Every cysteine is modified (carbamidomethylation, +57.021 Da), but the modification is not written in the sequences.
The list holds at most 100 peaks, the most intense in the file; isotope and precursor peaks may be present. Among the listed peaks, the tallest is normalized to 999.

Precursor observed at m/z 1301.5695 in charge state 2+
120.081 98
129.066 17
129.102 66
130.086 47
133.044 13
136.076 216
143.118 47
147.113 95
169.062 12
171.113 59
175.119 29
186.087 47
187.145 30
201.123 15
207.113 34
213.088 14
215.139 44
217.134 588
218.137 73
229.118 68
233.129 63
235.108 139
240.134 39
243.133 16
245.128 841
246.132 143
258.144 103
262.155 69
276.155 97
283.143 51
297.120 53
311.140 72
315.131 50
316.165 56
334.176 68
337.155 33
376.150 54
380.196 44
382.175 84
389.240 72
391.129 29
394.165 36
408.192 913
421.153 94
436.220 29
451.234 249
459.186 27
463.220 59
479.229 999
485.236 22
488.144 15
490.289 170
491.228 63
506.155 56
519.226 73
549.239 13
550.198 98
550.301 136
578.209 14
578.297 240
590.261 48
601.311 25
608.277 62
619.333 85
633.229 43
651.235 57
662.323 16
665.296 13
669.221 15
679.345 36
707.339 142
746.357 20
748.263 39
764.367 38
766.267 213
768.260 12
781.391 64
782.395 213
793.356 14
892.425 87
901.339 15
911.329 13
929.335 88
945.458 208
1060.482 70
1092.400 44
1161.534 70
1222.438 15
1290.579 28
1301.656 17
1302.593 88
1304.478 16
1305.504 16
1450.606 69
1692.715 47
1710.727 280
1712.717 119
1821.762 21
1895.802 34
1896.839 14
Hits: {"PFYAVEGQPYCETDYYETLEK": 0.99}
Mods: only the fixed ones | Molecular formula: C119H164N24O40S | Theoretical neutral mass: 2601.1257 Da | Error: -0.5 ppm | Intensity explained: 84% | Bonds covered: 18 of 20 | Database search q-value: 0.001 | Residues whose order the peaks leave open: P1-F2, P9-Y10
Annotated peaks: y1 (147.113); y2 (276.155); y3 (389.240); y4 (490.289); y5 (619.333); y6 (782.395); y7 (945.458); y8 (1060.482); y9 (1161.534); y10 (1290.579); y11 (1450.606); y13 (1710.727); y15 (1895.802); b2 (245.128); b3 (408.192); b4 (479.229); b5 (578.297); b6 (707.339); b7 (764.367); b8 (892.425); y1-18 (129.102); y1-17 (130.086); y2-18 (258.144); y13-18 (1692.715); y14-17 (1821.762); b7-18 (746.357); a2 (217.134); a3 (380.196); a4 (451.234); a5 (550.301); a6 (679.345); internal AV-28 (143.118); internal AV (171.113); internal GQ (186.087); internal TL-28 (187.145); internal VE-28 (201.123); internal YA-28 (207.113); internal TL (215.139); internal VE (229.118); internal YA (235.108); internal LE (243.133); internal FY-28 (283.143); internal EGQ-18 (297.120); internal FY (311.140); internal EGQ (315.131); internal YAV (334.176); internal FYA (382.175); internal CET (391.129); internal PYC (421.153); internal YAVE (463.220); internal CETD (506.155); internal PYCE (550.198); internal PYCETD (766.267); F immonium (120.081); C(cam) immonium (133.044); Y immonium (136.076); a2 M+1 (218.137); b2 M+1 (246.132)

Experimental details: Species in the dataset: Spodoptera frugiperda and Trichoplusia ni. The sample: strain: Sf21; material: cells; extract: tryptic peptides, high pH reversed-phase prefractionated; method: MaxQuant Andromeda peak list, HCD FTMS. Protein cleavage by trypsin. These are deconvoluted peaks, so an ion of higher charge, the precursor included, can appear at its 1+ m/z.